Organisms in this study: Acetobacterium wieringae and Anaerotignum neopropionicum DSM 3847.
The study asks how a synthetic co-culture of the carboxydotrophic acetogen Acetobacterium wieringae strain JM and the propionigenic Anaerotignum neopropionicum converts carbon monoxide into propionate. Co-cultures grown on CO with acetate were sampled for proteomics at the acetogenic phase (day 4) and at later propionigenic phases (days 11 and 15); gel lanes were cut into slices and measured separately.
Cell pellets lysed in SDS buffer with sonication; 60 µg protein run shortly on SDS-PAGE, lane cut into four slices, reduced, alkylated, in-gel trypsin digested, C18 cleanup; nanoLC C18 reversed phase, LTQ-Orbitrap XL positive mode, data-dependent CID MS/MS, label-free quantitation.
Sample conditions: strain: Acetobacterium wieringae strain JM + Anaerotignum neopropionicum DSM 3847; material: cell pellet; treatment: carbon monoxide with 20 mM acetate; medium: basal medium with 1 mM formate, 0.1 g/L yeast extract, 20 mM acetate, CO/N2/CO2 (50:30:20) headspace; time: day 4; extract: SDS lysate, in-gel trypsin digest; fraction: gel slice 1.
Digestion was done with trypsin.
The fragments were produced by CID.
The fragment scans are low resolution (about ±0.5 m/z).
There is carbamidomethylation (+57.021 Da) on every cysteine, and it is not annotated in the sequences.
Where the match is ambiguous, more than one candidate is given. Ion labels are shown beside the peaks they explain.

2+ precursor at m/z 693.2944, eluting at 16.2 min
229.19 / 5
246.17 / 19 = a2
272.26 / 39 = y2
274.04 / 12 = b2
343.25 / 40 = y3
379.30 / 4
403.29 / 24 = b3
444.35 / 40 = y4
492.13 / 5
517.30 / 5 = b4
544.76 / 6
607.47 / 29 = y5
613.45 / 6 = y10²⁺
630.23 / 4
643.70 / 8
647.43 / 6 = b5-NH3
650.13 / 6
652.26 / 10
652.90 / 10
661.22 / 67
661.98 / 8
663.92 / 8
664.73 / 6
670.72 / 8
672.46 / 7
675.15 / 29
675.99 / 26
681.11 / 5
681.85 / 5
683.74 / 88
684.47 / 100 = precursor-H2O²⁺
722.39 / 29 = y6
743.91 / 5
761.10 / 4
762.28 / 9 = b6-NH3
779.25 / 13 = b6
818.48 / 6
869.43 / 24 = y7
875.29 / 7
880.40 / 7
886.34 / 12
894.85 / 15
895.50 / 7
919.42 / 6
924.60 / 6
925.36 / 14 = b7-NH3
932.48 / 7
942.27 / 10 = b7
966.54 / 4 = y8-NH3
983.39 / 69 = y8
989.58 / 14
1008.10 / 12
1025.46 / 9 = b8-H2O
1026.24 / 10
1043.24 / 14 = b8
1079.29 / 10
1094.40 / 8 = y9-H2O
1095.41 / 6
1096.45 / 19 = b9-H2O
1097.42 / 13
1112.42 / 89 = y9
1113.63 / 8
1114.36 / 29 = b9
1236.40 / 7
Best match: CLENM[+15.9949]DYTAPR (0.99)
Molecular formula: C56H88N16O21S2; Theoretical neutral mass: 1384.5751 Da; Mass error: -0.6 ppm; Matched intensity: 58%; From protein: Endo-1,4-beta-xylanase A (xynA1_1, A0A136WID8); Taxon: Anaerotignum neopropionicum; Observed mass: 1384.574 Da; Order not fixed by the main ion series: P10-R11